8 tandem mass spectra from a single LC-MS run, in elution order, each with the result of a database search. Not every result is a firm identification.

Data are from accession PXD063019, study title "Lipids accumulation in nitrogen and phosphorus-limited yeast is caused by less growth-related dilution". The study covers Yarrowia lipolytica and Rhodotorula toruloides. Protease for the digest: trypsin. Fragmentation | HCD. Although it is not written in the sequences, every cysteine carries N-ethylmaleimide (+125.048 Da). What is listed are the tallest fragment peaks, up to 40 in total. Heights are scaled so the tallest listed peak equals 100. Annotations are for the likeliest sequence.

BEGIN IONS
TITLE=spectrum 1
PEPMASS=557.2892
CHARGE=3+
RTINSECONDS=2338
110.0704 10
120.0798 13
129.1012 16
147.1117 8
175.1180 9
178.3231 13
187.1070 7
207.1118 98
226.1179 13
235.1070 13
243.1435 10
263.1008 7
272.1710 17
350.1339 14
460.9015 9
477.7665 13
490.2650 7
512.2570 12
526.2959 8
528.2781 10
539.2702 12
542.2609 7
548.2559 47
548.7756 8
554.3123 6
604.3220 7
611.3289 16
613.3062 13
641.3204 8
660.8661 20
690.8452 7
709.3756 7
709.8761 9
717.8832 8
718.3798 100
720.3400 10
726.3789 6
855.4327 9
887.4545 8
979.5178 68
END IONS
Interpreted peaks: 110.0704 = immonium H; 120.0798 = immonium F; 129.1012 = y1-H2O; 147.1117 = y1; 207.1118 = a2; 226.1179 = int PGA; 235.1070 = b2; 243.1435 = int NK; 263.1008 = int FD; 350.1339 = b3; 490.2650 = y9²⁺; 526.2959 = y4; 528.2781 = y14³⁺; 554.3123 = y10²⁺; 611.3289 = y11²⁺; 641.3204 = b12²⁺; 660.8661 = y12²⁺; 709.3756 = y13-H2O²⁺; 709.8761 = y13-NH3²⁺; 718.3798 = y13²⁺; 979.5178 = y9
Top candidate: SFDVNKPGAEVHELK
Confidence: 99%
Elemental formula: C74H116N20O24
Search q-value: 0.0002
Order not shown by the fragments: P7-V11, E13-L14

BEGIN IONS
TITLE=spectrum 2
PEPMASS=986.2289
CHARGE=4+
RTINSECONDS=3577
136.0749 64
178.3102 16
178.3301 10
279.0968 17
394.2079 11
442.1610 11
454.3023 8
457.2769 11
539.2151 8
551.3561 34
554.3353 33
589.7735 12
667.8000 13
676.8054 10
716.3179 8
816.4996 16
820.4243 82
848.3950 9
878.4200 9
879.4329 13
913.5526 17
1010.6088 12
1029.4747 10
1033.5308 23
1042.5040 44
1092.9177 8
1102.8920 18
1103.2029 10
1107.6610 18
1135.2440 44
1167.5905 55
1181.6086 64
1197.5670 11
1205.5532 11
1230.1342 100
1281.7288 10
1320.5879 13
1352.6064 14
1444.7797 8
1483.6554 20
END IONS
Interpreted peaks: 136.0749 = immonium Y; 279.0968 = b2; 394.2079 = int PPQA; 442.1610 = b3; 454.3023 = y4; 457.2769 = y9²⁺; 539.2151 = b4; 551.3561 = y5; 554.3353 = y11²⁺; 816.4996 = y8; 820.4243 = y23³⁺; 913.5526 = y9; 1010.6088 = y10; 1029.4747 = b9; 1033.5308 = y19²⁺; 1102.8920 = y31³⁺; 1107.6610 = y11; 1135.2440 = y32³⁺; 1167.5905 = y33³⁺; 1181.6086 = y22²⁺; 1230.1342 = y23²⁺; 1281.7288 = y13; 1320.5879 = b12; 1444.7797 = y14; 1483.6554 = b13
Top candidate: YDYPPPPQAYGAYPPAQPSYHHYSSPPPPPAPPPLK
Confidence: 90%
Elemental formula: C190H257N43O50
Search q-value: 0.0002
Order not shown by the fragments: Y1-D2, P6-A9, Y10-A12, P15-Q17, P18-H22, P29-A31, P33-K36

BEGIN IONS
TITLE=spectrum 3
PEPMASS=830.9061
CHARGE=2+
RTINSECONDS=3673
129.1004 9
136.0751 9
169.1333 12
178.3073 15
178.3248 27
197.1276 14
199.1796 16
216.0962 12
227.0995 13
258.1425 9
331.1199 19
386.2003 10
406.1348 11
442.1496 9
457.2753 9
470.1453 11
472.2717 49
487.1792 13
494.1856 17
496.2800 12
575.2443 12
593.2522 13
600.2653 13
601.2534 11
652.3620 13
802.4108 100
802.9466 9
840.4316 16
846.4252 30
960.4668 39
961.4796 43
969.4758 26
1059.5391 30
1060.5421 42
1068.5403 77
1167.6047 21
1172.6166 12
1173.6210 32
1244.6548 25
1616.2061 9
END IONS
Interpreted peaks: 129.1004 = y1-H2O; 136.0751 = immonium Y; 216.0962 = b3; 258.1425 = int TGV; 331.1199 = b4; 494.1856 = b5; 496.2800 = y4; 575.2443 = b6-H2O; 593.2522 = b6; 652.3620 = y6; 840.4316 = y8; 969.4758 = y9; 1068.5403 = y10; 1167.6047 = y11
Top candidate: SGADYVVESTGVFTTK
Confidence: 99%
Elemental formula: C73H113N17O27
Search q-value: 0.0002
Order not shown by the fragments: S1-A3, S9-T10, G11-V12, F13-K16

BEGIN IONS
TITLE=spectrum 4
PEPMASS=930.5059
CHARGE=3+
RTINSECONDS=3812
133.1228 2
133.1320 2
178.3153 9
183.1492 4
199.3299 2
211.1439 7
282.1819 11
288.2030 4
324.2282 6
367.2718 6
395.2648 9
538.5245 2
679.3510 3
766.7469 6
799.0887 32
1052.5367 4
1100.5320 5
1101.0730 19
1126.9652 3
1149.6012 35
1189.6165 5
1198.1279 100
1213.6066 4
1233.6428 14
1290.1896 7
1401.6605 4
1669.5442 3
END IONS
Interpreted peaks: 183.1492 = a2; 211.1439 = b2; 282.1819 = int PLA; 288.2030 = y2; 324.2282 = b3; 367.2718 = a4; 395.2648 = b4; 1101.0730 = y20²⁺; 1149.6012 = y21²⁺; 1189.6165 = y22-NH3²⁺; 1198.1279 = y22²⁺; 1233.6428 = y23²⁺; 1290.1896 = y24²⁺
Top candidate: LPLAPPPPPRAPTAAEIAQQQQNDLR
Confidence: 90%
Elemental formula: C123H201N37O37
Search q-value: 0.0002
Order not shown by the fragments: L1-P2, P7-D24, L25-R26

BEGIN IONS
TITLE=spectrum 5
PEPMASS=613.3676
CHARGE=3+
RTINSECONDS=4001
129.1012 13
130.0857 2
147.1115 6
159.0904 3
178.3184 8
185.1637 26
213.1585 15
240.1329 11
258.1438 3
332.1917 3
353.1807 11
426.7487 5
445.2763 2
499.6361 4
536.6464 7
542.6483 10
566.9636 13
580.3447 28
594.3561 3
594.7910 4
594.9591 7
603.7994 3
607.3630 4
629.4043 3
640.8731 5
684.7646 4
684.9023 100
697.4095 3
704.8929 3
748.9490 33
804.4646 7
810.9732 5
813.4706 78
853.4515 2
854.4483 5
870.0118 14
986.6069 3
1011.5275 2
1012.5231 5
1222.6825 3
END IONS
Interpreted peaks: 129.1012 = y1-H2O; 130.0857 = y1-NH3; 147.1115 = y1; 185.1637 = a2; 213.1585 = b2; 258.1438 = y3-NH3; 332.1917 = y4; 426.7487 = b7²⁺; 445.2763 = y5; 499.6361 = y14³⁺; 542.6483 = y15³⁺; 580.3447 = y16³⁺; 607.3630 = p-H2O³⁺; 629.4043 = y7; 640.8731 = b11²⁺; 684.9023 = y13²⁺; 697.4095 = b12²⁺; 748.9490 = y14²⁺; 804.4646 = y15-H2O²⁺; 810.9732 = b15²⁺; 813.4706 = y15²⁺; 870.0118 = y16²⁺; 986.6069 = y10
Top candidate: VLEKPERPFLAILGGAK
Confidence: 99%
Elemental formula: C86H144N22O22
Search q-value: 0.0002
Order not shown by the fragments: P5-R7, P8-L10

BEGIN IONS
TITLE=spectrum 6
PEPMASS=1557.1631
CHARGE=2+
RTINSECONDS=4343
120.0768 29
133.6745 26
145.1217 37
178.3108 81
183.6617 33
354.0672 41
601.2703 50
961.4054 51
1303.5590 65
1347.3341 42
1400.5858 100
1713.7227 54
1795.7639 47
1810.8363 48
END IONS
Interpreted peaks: 601.2703 = b8-H2O; 961.4054 = b12; 1303.5590 = b15; 1400.5858 = b16; 1713.7227 = b21
Top candidate: AYGAAGGAPGGMPNMPGGAGAPGAGGDDGPSVEEVD
Confidence: 60%

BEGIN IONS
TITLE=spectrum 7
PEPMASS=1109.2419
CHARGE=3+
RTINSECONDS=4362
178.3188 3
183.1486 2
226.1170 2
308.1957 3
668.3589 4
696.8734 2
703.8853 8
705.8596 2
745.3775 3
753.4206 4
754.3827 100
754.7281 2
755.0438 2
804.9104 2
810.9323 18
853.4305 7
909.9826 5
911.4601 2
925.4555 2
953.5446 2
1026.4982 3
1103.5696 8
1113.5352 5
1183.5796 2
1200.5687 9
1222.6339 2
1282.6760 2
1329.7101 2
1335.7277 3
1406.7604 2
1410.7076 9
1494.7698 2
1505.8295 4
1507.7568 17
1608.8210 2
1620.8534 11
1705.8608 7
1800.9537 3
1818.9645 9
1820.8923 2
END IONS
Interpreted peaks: 183.1486 = a2; 226.1170 = int PQ; 308.1957 = int PPI; 668.3589 = b12²⁺; 703.8853 = b13²⁺; 705.8596 = y14²⁺; 745.3775 = y15-H2O²⁺; 753.4206 = b14²⁺; 754.3827 = y15²⁺; 804.9104 = y16²⁺; 810.9323 = b15²⁺; 853.4305 = y17²⁺; 909.9826 = b17²⁺; 911.4601 = b8; 925.4555 = y9; 1026.4982 = y10; 1103.5696 = p-NH3³⁺; 1113.5352 = y11; 1200.5687 = y12; 1222.6339 = b11; 1329.7101 = y26²⁺; 1335.7277 = b12; 1406.7604 = b13; 1410.7076 = y14; 1505.8295 = b14; 1507.7568 = y15; 1608.8210 = y16; 1620.8534 = b15; 1705.8608 = y17; 1800.9537 = b17-H2O; 1818.9645 = b17; 1820.8923 = y18
Top candidate: LPQVDDSRPTLLAVDPTPPISSTSSSSTSLTR
Confidence: 90%
Elemental formula: C141H237N39O53
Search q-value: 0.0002
From protein: CPSF A subunit region-domain containing protein (FGENESH: predicted gene_6.2, A0A0K3CBU2)
Order not shown by the fragments: L1-D6, S7-R8, P9-L11, P19-I20, S24-R32

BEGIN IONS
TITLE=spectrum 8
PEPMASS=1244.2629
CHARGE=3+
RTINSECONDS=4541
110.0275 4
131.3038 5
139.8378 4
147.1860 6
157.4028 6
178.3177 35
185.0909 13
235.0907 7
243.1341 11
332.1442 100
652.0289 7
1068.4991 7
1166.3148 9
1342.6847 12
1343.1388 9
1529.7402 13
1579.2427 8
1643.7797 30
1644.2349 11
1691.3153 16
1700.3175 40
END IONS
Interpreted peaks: 185.0909 = int PS; 235.0907 = y2; 243.1341 = b2; 332.1442 = y3; 1342.6847 = b25²⁺; 1529.7402 = b29²⁺; 1579.2427 = b30²⁺; 1643.7797 = b31²⁺; 1691.3153 = b32-H2O²⁺; 1700.3175 = b32²⁺
Top candidate: EILGTAQSVGCTVDGRPPHDVIEAIDSGDVEIPSE
Confidence: 60%